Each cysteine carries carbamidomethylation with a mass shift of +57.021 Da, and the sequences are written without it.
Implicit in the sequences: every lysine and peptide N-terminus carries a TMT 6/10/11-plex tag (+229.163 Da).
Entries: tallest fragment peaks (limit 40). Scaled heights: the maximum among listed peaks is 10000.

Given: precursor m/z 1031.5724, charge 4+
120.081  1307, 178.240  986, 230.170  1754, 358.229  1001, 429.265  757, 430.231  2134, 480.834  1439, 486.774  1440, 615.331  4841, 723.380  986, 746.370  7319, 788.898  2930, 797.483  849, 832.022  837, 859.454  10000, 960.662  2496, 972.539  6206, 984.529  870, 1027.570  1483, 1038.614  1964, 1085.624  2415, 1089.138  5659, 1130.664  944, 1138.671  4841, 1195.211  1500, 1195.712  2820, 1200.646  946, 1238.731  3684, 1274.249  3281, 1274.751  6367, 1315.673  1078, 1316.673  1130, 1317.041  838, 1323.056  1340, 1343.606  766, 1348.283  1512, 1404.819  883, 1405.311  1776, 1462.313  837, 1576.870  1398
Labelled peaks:
m/z 960.662: y(4)
m/z 480.834: y(4)++
m/z 1038.614: y(14)++
m/z 1089.138: y(15)++
m/z 1138.671: y(16)++
m/z 1195.211: y(17)++
m/z 1238.731: y(18)++
m/z 1274.249: y(19)++
m/z 1462.313: y(22)++
m/z 358.229: b(1)
m/z 429.265: b(2)
m/z 615.331: b(4)
m/z 746.370: b(5)
m/z 859.454: b(6)
m/z 972.539: b(7)
m/z 1085.624: b(8)
m/z 1200.646: b(9)
m/z 1315.673: b(10)
m/z 120.081: immonium F
m/z 230.170: whole tag
m/z 1195.712: y(17)++ 13C
m/z 1274.751: y(19)++ 13C
m/z 1316.673: b(10) 13C
ID: QAADMILLDDNFASIVTGVEEGRLIFDNLKK
Chance of being right: 99%
Modifications: only the fixed ones
Formula: C176[13C]12H307N42[15N]3O55S
Theoretical neutral mass: 4122.2644 Da
Matched intensity: 77%
Precursor neutral mass: 4122.260 Da
Order taken from the database: A3-D4, N11-F12, G18-D27, N28-K31

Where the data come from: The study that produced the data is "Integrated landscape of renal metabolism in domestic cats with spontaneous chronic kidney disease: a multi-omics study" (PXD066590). Derived from Felis catus. Conditions of this sample: material: kidney medulla. Proteolytic enzyme: trypsin. For these measurements the instrument was Orbitrap Fusion Lumos.